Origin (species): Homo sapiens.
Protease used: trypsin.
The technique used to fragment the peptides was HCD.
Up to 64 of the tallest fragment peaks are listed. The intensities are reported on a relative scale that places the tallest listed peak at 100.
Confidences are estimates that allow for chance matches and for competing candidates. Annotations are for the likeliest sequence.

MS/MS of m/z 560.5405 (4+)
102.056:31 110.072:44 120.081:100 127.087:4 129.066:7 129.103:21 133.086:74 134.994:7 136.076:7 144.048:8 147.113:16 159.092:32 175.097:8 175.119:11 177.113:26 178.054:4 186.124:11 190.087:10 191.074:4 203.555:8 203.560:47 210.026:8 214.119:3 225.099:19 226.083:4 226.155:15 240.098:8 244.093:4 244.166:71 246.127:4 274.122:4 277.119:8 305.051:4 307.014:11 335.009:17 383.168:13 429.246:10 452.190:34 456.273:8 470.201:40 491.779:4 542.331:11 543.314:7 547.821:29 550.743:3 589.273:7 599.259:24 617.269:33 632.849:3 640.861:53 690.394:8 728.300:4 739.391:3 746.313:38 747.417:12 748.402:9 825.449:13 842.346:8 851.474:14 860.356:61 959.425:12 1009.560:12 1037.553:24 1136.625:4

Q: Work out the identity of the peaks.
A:
147.113 → y(1)
244.166 → y(2)
429.246 → y(5)
542.331 → y(6)
825.449 → y(9)
547.821 → y(11)^2
640.861 → y(12)^2
690.394 → y(13)^2
747.417 → y(14)^2
225.099 → b(2)
383.168 → b(4)
470.201 → b(5)
617.269 → b(6)
746.313 → b(7)
860.356 → b(8)
959.425 → b(9)
129.103 → y(1)-H2O
226.155 → y(2)-H2O
452.190 → b(5)-H2O
599.259 → b(6)-H2O
728.300 → b(7)-H2O
842.346 → b(8)-H2O
589.273 → a(6)
129.066 → internal GA
186.124 → internal NV-CO
214.119 → internal NV
226.083 → internal EN-H2O
244.093 → internal EN
277.119 → internal FE
456.273 → internal WLR
102.056 → immonium E
110.072 → immonium H
120.081 → immonium F
159.092 → immonium W

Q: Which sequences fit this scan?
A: HSSASFENVWLRPGELGGAPK
Match confidence: 99%
Competing matches: n/a